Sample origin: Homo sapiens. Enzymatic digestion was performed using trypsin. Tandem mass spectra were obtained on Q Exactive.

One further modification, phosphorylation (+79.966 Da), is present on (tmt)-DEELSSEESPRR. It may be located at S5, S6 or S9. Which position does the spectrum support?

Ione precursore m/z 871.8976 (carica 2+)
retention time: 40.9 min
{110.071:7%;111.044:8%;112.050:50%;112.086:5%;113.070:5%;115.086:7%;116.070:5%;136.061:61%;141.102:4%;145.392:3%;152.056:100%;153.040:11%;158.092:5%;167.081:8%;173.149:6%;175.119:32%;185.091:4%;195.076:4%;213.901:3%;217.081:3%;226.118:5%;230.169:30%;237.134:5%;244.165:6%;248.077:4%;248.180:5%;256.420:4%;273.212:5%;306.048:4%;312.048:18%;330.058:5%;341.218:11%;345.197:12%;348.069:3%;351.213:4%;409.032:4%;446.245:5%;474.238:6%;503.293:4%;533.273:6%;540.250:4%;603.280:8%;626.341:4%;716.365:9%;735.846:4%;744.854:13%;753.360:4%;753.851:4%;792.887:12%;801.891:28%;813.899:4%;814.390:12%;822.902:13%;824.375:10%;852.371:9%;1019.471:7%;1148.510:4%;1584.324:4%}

The modified residue is S9: (tmt)-DEELSSEES(ph)PRR. On the basis of b7 at 1019.471 and b8 at 1148.510, the site that fits is S9, not S6. Judged by b7 at 1019.471 and b8 at 1148.510, the fit is to S9 and not to S5.

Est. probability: 99%
Assigned peaks: y1 = 175.119 | b1 = 345.197 | b2 = 474.238 | b3 = 603.280 | b4 = 716.365 | b7 = 1019.471 | b8 = 1148.510 | y1-17 = 158.092 | y5-98 = 626.341 | b11-98^2+ = 735.846 | a2 = 446.245 | p-98^2+ = 822.902 | imm R-17 = 112.086 | intact tag = 230.169